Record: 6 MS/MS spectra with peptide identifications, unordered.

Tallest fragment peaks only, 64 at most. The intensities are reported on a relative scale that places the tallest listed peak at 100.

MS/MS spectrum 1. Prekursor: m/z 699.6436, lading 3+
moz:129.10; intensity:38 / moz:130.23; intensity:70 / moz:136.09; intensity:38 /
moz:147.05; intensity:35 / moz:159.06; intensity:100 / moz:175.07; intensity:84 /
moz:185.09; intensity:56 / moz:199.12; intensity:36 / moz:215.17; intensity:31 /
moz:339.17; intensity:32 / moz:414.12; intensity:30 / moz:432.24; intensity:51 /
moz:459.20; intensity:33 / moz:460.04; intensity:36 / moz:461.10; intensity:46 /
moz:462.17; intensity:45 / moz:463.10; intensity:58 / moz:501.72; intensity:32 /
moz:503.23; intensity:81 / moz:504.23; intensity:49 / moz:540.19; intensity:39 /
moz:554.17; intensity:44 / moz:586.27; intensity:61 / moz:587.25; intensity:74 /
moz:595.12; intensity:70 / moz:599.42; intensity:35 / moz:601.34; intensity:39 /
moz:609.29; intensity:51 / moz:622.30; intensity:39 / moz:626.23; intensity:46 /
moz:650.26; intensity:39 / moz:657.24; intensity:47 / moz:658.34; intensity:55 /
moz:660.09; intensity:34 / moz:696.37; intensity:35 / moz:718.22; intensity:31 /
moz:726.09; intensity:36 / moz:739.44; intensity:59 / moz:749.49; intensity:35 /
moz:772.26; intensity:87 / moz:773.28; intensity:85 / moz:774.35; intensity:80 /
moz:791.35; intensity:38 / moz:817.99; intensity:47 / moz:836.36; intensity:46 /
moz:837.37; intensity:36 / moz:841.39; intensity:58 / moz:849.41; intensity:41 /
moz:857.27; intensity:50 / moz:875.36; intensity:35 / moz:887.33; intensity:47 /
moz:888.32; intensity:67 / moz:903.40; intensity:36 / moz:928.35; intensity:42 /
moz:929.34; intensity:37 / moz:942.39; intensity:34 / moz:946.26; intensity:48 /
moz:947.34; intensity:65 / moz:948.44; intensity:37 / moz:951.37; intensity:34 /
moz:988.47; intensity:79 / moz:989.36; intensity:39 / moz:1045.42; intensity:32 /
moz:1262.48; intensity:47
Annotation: 175.07 [y1 +R]; 432.24 [y3 +QE]; 503.23 [y4 +A]; 650.26 [y5 +M[Oxidation]]; 836.36 [y6 +W]; 951.37 [y7 +D]; 772.26 [y13 2+]; 554.17 [b5]; 875.36 [b8 +YGT]; 1045.42 [b10 +AV]; 136.09 [Imm-Y]; 159.06 [Imm-W]
Proposed sequence: MGEVHYGTAVTDWM[Oxidation]AQER (0.99)

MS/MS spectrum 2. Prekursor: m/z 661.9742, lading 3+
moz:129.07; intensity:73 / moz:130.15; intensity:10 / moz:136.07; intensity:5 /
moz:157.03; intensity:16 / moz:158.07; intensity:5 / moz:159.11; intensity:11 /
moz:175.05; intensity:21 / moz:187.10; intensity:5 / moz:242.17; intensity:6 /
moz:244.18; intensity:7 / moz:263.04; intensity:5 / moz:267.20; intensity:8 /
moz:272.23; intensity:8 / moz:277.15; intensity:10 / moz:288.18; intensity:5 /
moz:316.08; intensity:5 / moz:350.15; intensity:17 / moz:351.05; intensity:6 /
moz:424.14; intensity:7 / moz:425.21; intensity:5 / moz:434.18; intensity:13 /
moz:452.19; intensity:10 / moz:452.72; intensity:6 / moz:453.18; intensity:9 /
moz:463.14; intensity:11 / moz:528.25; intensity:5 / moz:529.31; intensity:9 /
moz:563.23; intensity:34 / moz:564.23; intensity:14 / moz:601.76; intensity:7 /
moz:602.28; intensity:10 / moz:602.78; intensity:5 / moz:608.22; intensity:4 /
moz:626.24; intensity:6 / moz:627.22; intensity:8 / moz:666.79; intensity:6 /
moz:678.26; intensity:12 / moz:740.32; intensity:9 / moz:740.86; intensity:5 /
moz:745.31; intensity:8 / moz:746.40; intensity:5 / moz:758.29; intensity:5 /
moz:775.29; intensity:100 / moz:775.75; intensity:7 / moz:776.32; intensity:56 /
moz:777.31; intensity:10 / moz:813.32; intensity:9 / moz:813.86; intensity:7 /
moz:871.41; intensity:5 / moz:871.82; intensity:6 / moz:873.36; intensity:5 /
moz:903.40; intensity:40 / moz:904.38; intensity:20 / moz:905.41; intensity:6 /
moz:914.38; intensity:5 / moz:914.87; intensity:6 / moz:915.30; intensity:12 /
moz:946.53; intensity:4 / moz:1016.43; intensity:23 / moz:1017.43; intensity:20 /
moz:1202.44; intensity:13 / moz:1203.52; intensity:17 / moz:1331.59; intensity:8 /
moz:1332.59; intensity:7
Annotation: 175.05 [y1 +R]; 434.18 [y4 +GSD]; 563.23 [y5 +E]; 678.26 [y6 +D]; 775.29 [y7 +P]; 903.40 [y8 +K]; 452.19 [y8 2+]; 1016.43 [y9 +L]; 1202.44 [y10 +W]; 602.28 [y10 2+]; 1331.59 [y11 +E]; 666.79 [y11 2+]; 740.32 [y12 2+ +F]; 813.32 [y13 2+ +F]; 914.87 [y15 2+ +SD]; 157.03 [b2 +GV]; 244.18 [b3 +S]; 775.75 [b13 2+]; 758.29 [y7-NH3]; 129.07 [a2]; 159.11 [Imm-W]; 564.23 [y5 iso1]; 904.38 [y8 iso1]; 1332.59 [y11 iso1]
Proposed sequence: GVSDFFEWLKPDEGSDR (0.99)

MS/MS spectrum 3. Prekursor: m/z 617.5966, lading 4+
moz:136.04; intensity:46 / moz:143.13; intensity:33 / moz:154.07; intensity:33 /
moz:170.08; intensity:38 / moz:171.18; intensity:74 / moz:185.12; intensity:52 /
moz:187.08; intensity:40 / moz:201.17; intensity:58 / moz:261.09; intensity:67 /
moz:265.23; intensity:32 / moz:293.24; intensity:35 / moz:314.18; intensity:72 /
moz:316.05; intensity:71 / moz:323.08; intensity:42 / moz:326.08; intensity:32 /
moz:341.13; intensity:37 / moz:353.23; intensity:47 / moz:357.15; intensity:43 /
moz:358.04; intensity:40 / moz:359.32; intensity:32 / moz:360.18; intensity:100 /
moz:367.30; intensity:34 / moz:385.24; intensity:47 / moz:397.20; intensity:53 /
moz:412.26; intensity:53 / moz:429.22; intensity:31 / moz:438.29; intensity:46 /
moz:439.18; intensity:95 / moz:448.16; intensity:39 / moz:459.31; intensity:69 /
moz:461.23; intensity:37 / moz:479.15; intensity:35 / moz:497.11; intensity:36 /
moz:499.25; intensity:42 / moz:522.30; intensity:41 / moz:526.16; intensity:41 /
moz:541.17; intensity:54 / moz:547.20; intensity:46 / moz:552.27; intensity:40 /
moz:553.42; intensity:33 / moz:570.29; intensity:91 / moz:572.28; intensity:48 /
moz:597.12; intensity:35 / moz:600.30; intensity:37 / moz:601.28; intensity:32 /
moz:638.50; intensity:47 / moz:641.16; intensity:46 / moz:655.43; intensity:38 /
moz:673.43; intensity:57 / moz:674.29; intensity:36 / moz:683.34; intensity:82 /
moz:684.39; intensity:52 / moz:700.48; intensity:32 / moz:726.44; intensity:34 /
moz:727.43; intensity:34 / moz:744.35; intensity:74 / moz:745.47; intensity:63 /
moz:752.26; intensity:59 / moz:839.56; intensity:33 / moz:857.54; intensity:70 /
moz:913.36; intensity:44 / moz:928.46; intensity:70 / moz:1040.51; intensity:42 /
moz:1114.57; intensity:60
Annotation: 261.09 [y2 +NK]; 360.18 [y3 +V]; 459.31 [y4 +V]; 572.28 [y5 +L]; 673.43 [y6 +T]; 744.35 [y7 +A]; 857.54 [y8 +L]; 928.46 [y9 +A]; 1114.57 [y11 +GE]; 570.29 [b6]; 683.34 [b7 +I]
Proposed sequence: AGQSLLIIAEDIEGEALATLVVNK (0.90)

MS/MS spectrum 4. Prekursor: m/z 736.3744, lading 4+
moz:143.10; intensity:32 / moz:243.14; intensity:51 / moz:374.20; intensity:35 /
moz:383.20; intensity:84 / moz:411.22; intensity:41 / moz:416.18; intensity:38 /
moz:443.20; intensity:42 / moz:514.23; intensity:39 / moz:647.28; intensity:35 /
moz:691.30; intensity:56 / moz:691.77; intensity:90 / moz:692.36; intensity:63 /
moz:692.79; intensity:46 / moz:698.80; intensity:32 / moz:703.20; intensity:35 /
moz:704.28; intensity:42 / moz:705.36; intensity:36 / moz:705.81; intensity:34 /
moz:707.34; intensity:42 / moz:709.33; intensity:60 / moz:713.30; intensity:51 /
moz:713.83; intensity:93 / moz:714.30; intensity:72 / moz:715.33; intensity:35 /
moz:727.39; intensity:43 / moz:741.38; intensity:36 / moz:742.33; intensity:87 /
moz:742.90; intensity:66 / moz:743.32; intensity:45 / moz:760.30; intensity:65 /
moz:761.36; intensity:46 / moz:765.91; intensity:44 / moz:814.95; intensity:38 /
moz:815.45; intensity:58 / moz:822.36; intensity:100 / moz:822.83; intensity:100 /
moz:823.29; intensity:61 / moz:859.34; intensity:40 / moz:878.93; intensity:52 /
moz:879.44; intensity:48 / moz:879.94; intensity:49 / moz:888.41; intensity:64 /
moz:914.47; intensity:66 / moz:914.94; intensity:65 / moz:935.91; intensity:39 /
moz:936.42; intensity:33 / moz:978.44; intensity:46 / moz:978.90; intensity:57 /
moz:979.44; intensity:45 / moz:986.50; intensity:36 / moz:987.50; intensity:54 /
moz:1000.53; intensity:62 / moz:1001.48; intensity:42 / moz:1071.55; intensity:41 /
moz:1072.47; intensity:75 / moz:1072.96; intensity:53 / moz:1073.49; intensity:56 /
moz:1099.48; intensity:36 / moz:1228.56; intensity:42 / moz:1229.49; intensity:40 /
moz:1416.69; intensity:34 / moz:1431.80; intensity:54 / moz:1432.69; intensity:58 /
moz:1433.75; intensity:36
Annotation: 815.45 [y7]; 1000.53 [y9 +GK]; 1099.48 [y10 +V]; 1228.56 [y11 +E]; 742.33 [y14 2+ +AAI]; 822.83 [y15 2+ +C[Carbamidomethyl]]; 878.93 [y16 2+ +L]; 914.47 [y17 2+ +A]; 978.90 [y19 2+ +GA]; 1072.47 [y21 2+ +ST]; 987.50 [b10]; 765.91 [b16 2+]; 1001.48 [y9 iso1]; 1229.49 [y11 iso1]
Proposed sequence: EEGILSGISTGAALC[Carbamidomethyl]AAIEVGKRPENDGK (0.90)

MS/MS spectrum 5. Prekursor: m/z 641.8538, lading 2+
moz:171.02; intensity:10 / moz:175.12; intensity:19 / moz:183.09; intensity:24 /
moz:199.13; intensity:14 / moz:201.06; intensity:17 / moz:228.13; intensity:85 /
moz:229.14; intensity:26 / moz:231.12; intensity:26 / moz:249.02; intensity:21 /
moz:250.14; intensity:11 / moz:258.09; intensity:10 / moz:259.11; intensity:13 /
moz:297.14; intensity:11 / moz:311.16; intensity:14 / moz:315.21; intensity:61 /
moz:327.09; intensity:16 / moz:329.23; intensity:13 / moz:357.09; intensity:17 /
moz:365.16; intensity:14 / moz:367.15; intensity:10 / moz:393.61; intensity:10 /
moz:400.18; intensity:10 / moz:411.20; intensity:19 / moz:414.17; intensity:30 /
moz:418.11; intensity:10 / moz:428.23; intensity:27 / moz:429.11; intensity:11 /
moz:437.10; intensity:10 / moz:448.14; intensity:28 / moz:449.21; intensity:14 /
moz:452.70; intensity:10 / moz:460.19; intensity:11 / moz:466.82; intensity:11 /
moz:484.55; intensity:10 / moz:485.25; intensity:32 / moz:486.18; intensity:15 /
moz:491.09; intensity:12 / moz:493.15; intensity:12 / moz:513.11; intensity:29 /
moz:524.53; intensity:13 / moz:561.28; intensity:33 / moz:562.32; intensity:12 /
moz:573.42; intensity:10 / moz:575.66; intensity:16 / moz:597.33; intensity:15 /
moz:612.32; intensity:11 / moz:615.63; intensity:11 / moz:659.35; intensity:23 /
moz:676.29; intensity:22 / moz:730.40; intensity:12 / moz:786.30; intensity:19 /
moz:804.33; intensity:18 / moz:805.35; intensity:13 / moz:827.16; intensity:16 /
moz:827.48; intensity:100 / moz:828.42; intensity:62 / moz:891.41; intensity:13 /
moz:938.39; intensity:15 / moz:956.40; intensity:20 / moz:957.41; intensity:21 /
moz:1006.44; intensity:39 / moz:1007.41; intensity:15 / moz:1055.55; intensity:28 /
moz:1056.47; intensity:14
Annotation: 315.21 [y3 +PAK]; 428.23 [y4 +L]; 485.25 [y5 +G]; 659.35 [y7 +SS]; 730.40 [y8 +A]; 827.48 [y9 +P]; 414.17 [y9 2+]; 956.40 [y10 +E]; 1055.55 [y11 +V]; 228.13 [b3 +GAV]; 327.09 [b4 +V]; 201.06 [y2-NH3]; 297.14 [y3-H2O]; 411.20 [y4-NH3]; 828.42 [y9 iso1]; 1056.47 [y11 iso1]
Proposed sequence: GAVVEPASSGLPAK (0.99)

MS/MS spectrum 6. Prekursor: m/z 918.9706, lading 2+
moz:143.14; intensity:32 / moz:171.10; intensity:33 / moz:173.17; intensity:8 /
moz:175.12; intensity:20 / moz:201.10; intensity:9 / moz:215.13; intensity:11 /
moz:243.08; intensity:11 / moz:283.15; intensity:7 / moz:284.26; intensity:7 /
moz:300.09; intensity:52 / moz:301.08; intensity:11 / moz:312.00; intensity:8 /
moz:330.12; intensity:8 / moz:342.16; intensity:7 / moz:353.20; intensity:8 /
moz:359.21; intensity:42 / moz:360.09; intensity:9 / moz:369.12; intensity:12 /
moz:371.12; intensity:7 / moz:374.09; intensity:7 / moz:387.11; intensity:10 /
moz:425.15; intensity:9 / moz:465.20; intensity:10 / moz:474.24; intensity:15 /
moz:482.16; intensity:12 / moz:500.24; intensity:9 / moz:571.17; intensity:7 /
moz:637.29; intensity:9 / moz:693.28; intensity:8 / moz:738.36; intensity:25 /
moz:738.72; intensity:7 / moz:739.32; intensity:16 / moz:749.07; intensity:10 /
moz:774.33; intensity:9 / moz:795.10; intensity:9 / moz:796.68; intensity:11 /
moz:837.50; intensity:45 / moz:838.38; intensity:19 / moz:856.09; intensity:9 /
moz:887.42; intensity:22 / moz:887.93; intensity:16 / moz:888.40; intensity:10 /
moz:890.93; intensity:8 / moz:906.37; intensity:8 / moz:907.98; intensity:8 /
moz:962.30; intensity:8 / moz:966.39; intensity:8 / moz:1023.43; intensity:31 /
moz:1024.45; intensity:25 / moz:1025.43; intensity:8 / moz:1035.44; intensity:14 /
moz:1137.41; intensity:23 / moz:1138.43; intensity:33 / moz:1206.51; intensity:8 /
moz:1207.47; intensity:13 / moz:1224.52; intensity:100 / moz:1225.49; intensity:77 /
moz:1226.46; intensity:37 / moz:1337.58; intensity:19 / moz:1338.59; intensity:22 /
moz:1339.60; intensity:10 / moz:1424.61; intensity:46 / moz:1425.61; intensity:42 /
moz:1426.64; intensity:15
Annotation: 175.12 [y1 +R]; 359.21 [y3 +LA]; 474.24 [y4 +D]; 637.29 [y5 +Y]; 738.36 [y6 +T]; 837.50 [y7 +V]; 966.39 [y8 +E]; 1023.43 [y9 +G]; 1137.41 [y10 +N]; 1224.52 [y11 +S]; 1337.58 [y12 +I]; 1424.61 [y13 +S]; 890.93 [y16 2+ +IEI]; 171.10 [b2 +GI]; 300.09 [b3 +E]; 500.24 [b5 +IS]; 342.16 [y3-NH3]; 1206.51 [y11-H2O]; 1207.47 [y11-NH3]; 283.15 [b3-NH3]; 482.16 [b5-H2O]; 143.14 [a2]; 360.09 [y3 iso1]; 838.38 [y7 iso1]; 1024.45 [y9 iso1]; 1225.49 [y11 iso1]; 1425.61 [y13 iso1]
Proposed sequence: GIEISISNGEVTYDLAR (0.99)

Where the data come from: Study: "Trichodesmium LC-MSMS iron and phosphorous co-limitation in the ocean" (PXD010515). The sample material stems from Trichodesmium erythraeum IMS101. Enzyme: trypsin. Source instrument: Orbitrap Fusion. Fragments were measured at unit resolution, so match them within 0.5 m/z.